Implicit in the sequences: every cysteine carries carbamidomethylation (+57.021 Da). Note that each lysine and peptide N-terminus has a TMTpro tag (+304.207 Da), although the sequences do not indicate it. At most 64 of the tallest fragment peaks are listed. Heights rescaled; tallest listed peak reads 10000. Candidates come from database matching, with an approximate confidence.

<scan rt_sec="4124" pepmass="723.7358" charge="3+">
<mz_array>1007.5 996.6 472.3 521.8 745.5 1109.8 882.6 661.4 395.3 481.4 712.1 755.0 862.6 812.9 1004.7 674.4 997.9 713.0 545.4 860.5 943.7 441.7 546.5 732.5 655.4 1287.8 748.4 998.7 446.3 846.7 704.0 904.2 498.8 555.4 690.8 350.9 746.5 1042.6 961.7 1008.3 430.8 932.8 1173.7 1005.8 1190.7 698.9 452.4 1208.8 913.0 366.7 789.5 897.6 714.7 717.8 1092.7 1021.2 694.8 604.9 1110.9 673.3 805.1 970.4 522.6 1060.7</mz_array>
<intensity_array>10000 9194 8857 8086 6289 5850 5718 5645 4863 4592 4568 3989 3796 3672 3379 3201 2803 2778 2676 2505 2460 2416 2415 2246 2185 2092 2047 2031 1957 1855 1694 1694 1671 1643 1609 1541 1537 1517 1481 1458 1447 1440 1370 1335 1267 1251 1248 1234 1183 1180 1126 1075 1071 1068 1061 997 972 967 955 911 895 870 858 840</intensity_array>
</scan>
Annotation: y4 446.3, y5 +V 545.4, y6 +E 674.4, y7 +A 745.5, y8 +H 882.6, y9 +N 996.6, y9++ 498.8, y10 +L 1109.8, y10++ 555.4, y11 +V 1208.8, y11++ 604.9, y12++ +T 655.4, y13++ +A 690.8, y15++ +AG 755.0, y18++ +AVD 897.6, b4 661.4, b5 +A 732.5, b6 +G 789.5, b7 +A 860.5, b8 +T 961.7, b9 +V 1060.7, b10 +L 1173.7, b11 +N 1287.8, b13++ +HA 748.4, b16++ +EVT 913.0, y10-NH3 1092.7, y11-H2O 1190.7, b8-H2O 943.7, b9-H2O 1042.6, b9-H2O++ 521.8, b12-H2O++ 704.0, b16-H2O++ 904.2, b17-H2O++ 932.8, b14++ or y16++ 812.9, parent-H2O+++ 717.8, y7 isotope 746.5, y10 isotope 1110.9
Candidate peptides:
1) AAVDAGATVLNHAEVTGLR 0.99
Modifications: only the fixed ones
Molecular formula: C87[13C]7H158N26[15N]2O30
Calculated monoisotopic mass: 2168.1874 Da
Backbone bonds with an ion: 14 of 18
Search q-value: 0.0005
Source protein: Glycerol-3-phosphate dehydrogenase (DEJ46_31740, A0A5P2AY98)
Species: Streptomyces venezuelae
Order not fixed by the main ion series: A2-D4, G17-R19

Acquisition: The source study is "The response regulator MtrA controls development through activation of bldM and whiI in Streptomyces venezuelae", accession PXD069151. This one is from Streptomyces venezuelae. Conditions of this sample: strain: NRRL B-65442; material: mycelium from agar colonies; time: 5 days; mixed channels: wild type and mtrA deletion, each on MYM agar and R2YE agar; genome: NZ_CP018074.1. Enzyme: trypsin. The mass spectrometer used was Orbitrap Eclipse, with CID as the fragmentation method. Fragment m/z values are accurate only to about 0.5.